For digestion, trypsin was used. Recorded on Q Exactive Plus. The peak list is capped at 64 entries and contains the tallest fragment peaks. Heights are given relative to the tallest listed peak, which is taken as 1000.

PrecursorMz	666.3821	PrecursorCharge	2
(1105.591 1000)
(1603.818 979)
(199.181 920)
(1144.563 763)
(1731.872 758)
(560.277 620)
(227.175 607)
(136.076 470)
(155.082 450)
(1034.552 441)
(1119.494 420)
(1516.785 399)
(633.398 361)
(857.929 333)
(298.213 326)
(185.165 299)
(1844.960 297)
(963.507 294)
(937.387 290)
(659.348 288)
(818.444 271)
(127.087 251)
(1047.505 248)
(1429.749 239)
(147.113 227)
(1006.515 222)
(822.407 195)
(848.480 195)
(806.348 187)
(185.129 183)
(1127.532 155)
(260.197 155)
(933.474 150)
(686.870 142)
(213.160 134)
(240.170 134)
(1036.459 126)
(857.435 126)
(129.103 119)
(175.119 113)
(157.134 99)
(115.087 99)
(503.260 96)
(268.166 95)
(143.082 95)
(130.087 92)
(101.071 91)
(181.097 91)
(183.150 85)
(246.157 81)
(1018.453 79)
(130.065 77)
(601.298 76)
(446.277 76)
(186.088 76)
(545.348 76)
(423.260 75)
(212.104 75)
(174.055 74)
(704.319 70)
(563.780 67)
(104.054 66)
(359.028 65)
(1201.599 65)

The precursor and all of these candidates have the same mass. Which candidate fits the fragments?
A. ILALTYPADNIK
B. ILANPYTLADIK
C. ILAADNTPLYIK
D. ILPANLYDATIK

C
Tally of matched b and y ions: 6 for A, 6 for B, 10 for C and 4 for D.

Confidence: 99%
Peak annotations:
m/z 1105.591: y10
m/z 199.181: a2
m/z 227.175: b2
m/z 136.076: imm Y
m/z 1034.552: y9
m/z 633.398: y5
m/z 298.213: b3
m/z 963.507: y8
m/z 147.113: y1
m/z 848.480: y7
m/z 260.197: y2
m/z 129.103: y1-H2O
m/z 130.087: y1-NH3
m/z 423.260: y3